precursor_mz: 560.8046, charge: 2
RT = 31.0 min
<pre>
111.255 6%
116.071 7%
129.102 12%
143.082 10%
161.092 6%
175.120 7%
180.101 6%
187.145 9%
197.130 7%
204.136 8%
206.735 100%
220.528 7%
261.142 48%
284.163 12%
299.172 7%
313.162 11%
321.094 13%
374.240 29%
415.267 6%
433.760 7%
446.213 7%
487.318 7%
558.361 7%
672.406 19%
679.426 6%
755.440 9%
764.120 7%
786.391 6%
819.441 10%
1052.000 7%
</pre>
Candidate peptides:
#1 STLM[Oxidation]NALLGGK, probability 99%
Modifications: oxidation on M4
Molecular formula: C47H85N13O16S
Mass error: -1.0 ppm
Intensity explained: 30%
Bonds covered: 5 of 10
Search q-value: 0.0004
Neutral mass: 1119.595 Da
Stretches of unproven order: S1-L3, A6-L7, L8-G9, G10-K11
Fragment annotation: y2 (204.136); y4 (374.240); y6 (558.361); y7 (672.406); y8 (819.441); y1-H2O (129.102); y8-CH4SO (755.440); b3-H2O (284.163); a2 (161.092); internal NAL (299.172)

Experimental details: Species: Pyrococcus furiosus. His-tag pulldown on MagneHis beads from lysed cells, acetone precipitation, SDS-PAGE with 23 gel slices, in-gel trypsin digestion, C18 nanoLC, Q Exactive HF DDA Top30; Mascot-merged results per lane. Recorded for this sample: strain: HisOnly; material: His-tag affinity eluate from cell lysate; genotype: plasmid expressing 6xHis-tag only; treatment: pulldown bait: His-tag only (control); time: 12 hours growth; medium: half-strength SME with yeast extract, peptone, pyruvate; setting: 95 °C, anaerobic. Protease: trypsin. The mass spectrometer used for acquisition was Q Exactive HF.